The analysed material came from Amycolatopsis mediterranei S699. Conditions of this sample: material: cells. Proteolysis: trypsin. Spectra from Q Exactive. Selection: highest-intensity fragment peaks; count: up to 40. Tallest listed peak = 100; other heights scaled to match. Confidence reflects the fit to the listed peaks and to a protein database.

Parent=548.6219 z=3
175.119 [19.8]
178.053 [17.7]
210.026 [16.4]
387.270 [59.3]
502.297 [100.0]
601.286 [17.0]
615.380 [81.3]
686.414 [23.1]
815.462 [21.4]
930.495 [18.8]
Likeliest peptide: LTEEQLDEALDVLR (confidence 99%)
Modified residues: none | Formula: C70H118N18O27 | Intensity explained: 91% | Cleavages seen: 8 of 13 | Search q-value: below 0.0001 | Protein's organism: Amycolatopsis mediterranei
Labelled peaks: 175.119 -> y1; 387.270 -> y3; 502.297 -> y4; 615.380 -> y5; 686.414 -> y6; 815.462 -> y7; 930.495 -> y8; 601.286 -> b5